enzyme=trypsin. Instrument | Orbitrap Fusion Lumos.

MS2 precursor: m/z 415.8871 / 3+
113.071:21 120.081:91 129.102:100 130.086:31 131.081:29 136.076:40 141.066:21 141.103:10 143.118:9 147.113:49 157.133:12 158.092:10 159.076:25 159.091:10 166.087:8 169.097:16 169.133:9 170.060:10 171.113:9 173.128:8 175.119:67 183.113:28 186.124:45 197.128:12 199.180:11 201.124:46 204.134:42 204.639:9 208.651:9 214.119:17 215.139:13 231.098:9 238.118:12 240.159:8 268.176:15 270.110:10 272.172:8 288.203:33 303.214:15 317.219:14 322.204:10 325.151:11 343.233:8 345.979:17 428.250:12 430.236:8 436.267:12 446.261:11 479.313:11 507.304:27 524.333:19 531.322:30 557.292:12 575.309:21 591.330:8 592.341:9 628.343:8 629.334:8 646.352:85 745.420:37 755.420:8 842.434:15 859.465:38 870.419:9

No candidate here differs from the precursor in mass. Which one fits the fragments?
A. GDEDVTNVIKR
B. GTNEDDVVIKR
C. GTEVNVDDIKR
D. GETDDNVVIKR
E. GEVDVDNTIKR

GTEVNVDDIKR, option C. The number of matched b and y ions is 3 for A, 4 for B, 9 for C, 3 for D and 3 for E.

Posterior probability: 99%
Matched peaks:
175.12 → y1+
303.21 → y2+
208.65 → y3++
531.32 → y4+
646.35 → y5+
745.42 → y6+
859.47 → y7+
430.24 → y7++
159.08 → b2+
158.09 → y1-NH3+
628.34 → y5-H2O+
842.43 → y7-NH3+
141.07 → b2-H2O+
270.11 → b3-H2O+
131.08 → a2+